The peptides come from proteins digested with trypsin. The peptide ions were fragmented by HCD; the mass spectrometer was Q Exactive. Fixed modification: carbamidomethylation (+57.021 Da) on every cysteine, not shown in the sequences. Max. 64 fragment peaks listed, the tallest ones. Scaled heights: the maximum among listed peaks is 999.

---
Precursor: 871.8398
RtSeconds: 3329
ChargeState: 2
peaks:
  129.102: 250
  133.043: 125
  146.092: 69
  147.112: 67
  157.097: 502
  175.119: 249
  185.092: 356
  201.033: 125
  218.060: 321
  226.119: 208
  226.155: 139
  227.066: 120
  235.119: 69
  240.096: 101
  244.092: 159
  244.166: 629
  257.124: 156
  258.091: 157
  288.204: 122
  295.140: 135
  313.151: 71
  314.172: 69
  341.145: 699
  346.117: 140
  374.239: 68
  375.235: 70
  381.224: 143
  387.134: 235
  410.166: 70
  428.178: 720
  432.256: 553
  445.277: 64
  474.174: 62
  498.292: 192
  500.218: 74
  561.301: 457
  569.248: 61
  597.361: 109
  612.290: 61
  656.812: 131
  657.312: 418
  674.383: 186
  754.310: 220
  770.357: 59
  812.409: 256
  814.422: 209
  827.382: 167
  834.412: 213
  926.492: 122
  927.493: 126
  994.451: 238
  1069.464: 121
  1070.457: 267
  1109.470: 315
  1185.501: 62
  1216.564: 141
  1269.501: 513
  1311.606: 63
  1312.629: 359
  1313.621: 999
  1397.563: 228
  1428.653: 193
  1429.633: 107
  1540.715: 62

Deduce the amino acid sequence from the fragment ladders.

Precursor neutral mass is 1741.665 Da (m/z 871.8398, charge state 2+).

y series (read from the C-terminus; start 19.018, water plus a proton):
y1 175.119: +156.101 = R
y2 288.204: +113.085 = L/I
y3 375.235: +87.031 = S
y4 432.256: +57.021 = G
y5 561.301: +129.045 = E
y6 674.383: +113.082 = L/I
y7 834.412: +160.029 = C(+57.02)
y8 994.451: +160.039 = C(+57.02)
y9 1109.470: +115.019 = D
y10 1269.501: +160.031 = C(+57.02)
y11 1397.563: +128.062 = Q
Whole peptide (MH+) minus the last y ion: 345.11 = a gap, not read here

b series | from N-terminus | start H+ (1.007):
b2 218.060: +217.053 = a gap that could be C(+57.02) + G
b3 346.117: +128.057 = Q
b4 474.174: +128.057 = Q

Together the steps give <217.053>QQCDCCLEGSLR, with each open stretch written as its mass. L is written for L/I.

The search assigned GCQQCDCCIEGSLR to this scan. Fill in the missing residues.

217.053: GC[Carbamidomethyl], 217.052 by calculation
The peptide's calculated mass is 1741.664 Da.

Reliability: confident, 99%
Explained peaks: 133.043 immonium C(cam), 175.119 y1, 218.060 b2, 288.204 y2, 346.117 b3, 375.235 y3, 432.256 y4, 474.174 b4, 561.301 y5, 674.383 y6, 754.310 y12-18^2, 834.412 y7, 994.451 y8, 1109.470 y9, 1269.501 y10, 1397.563 y11